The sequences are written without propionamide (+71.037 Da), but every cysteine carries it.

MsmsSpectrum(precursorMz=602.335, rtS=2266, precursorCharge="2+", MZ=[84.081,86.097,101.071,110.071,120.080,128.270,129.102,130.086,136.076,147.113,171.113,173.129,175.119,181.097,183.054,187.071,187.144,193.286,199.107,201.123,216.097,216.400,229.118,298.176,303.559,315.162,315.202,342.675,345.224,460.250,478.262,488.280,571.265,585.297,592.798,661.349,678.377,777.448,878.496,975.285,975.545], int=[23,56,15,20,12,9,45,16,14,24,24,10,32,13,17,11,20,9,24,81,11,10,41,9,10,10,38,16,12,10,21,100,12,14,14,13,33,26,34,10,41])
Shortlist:
1) VEPTVTVYPAK 0.99
Matched intensity: 65%
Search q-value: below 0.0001
Labelled peaks: y1 = 147.11, y3 = 315.20, y4 = 478.26, y6 = 678.38, y7 = 777.45, y8 = 878.50, y9 = 975.55, y9(2+) = 488.28, b2 = 229.12, y1-18 = 129.10, y1-17 = 130.09, y6-17 = 661.35, a2 = 201.12, a3 = 298.18, int. PT-28 = 171.11, int. PT-18 = 181.10, int. PT = 199.11, K-17 immonium = 84.08, Y immonium = 136.08

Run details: The sample analysed here came from Bos taurus. The sample was digested using trypsin. The peptides were measured on Q Exactive HF.